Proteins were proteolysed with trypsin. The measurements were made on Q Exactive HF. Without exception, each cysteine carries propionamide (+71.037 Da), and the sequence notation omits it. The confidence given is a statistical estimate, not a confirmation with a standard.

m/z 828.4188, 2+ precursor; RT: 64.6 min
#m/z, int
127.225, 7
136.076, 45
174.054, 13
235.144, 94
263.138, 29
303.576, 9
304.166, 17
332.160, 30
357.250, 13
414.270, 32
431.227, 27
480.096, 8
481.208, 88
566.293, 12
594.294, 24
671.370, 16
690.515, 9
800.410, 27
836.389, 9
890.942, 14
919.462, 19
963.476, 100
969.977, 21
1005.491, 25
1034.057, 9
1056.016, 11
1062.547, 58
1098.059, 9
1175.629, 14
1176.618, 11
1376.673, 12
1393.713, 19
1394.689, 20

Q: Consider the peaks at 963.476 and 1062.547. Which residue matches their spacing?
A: Between the peaks lies a gap of 99.071, matching valine (V), for which the residue mass is 99.068.

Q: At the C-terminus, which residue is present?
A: Lysine, K.

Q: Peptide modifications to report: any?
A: Yes, as follows: dioxidation on W3.

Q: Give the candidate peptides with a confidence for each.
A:
* YVW[Dioxidation]LVYEQEGPLK: very likely, 90%

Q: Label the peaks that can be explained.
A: [(136.076, "immonium Y"), (235.144, "a2"), (263.138, "b2"), (304.166, "int(W[Dioxidation]L-CO)"), (332.160, "int(W[Dioxidation]L)"), (357.250, "y3"), (414.270, "y4"), (431.227, "int(VW[Dioxidation]L)"), (481.208, "b3"), (566.293, "a4"), (594.294, "b4"), (671.370, "y6"), (800.410, "y7"), (963.476, "y8"), (1062.547, "y9"), (1175.629, "y10"), (1376.673, "y11-NH3"), (1393.713, "y11")]

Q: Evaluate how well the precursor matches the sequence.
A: Referenced to the computed m/z of 828.4194, the error is -0.7 ppm.

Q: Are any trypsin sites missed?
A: Zero.